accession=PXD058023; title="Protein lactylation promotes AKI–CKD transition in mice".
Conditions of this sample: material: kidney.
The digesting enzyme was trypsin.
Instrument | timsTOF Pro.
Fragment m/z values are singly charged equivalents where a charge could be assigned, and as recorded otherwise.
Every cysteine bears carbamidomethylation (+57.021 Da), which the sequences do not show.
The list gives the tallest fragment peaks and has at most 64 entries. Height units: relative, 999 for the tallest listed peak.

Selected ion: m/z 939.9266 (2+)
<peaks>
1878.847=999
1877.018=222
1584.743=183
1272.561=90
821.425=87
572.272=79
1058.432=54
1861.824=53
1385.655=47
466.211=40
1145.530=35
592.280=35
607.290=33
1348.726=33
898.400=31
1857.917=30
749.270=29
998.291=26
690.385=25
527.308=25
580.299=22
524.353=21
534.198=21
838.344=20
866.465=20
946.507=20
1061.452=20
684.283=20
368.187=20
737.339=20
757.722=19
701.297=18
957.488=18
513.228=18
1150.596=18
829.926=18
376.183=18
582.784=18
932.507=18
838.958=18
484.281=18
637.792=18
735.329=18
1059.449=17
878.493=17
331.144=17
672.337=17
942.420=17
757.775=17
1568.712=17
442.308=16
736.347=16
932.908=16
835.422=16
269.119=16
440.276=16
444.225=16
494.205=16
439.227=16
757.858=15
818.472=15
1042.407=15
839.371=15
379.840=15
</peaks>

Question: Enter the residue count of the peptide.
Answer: Its length is 13 residues.

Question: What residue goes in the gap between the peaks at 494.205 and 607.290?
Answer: Gap: 113.085 | Match: leucine or isoleucine (L/I) | Residue mass: 113.084

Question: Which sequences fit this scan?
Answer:
1) YMAQLK[+86.0368]CYYFDYK (90%)

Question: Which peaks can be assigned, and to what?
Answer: int. MAQ 331.144, int. MAQL 444.225, a4+ 466.211, b4+ 494.205, y4+ 572.272, b5+ 607.290, int. K[+86.0368]CYY 701.297, y5+ 735.329, b6+ 821.425, y6+ 898.400, y7+ 1058.432, y8+ 1272.561, y9+ 1385.655, y11+ 1584.743, prec+ 1878.847

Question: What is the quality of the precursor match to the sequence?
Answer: The theoretical value, m/z 939.9257, yields a relative error of +1.0 ppm.